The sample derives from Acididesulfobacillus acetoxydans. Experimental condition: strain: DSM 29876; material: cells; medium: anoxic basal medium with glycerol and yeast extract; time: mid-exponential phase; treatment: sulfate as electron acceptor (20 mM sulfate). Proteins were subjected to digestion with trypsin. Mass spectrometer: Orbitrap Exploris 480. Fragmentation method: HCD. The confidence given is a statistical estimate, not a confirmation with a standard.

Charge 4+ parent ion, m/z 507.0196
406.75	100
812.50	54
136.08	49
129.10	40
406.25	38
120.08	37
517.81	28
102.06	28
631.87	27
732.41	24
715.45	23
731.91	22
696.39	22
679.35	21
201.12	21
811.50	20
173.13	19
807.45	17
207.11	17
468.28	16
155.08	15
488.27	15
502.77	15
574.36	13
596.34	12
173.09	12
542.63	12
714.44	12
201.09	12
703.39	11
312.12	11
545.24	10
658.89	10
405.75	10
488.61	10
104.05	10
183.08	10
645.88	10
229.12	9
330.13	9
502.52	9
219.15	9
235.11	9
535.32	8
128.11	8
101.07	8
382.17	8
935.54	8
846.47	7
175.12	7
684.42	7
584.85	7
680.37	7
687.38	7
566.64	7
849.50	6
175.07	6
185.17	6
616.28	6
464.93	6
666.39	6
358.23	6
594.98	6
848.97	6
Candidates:
#1 QAEAYAEDIVKKAQAYAR	0.99
Molecular formula: C89H141N25O29; Theoretical neutral mass: 2024.0327 Da; Error: +8.2 ppm; Protein: Archaeal/vacuolar-type H+-ATPase subunit H (DEACI_0853, A0A8S0W506); Protein's organism: Acididesulfobacillus acetoxydans; Residues the ladder does not order: Q1-A4, A13-A17
Peak annotations: y1 (175.12), y6 (679.35), y7 (807.45), y8 (935.54), y8++ (468.28), y9++ (517.81), y10++ (574.36), y11++ (631.87), y12++ (696.39), y13++ (731.91), y13+++ (488.27), y14+++ (542.63), y12-H2O++ (687.38), b2-NH3 (183.08), b3-NH3 (312.12), b4-H2O (382.17), b5-H2O (545.24), b6-H2O (616.28), a1 (101.07), precursor-H2O++++ (502.52), precursor-NH3++++ (502.77), imm E (102.06), imm Y (136.08), y13++ M+1 (732.41)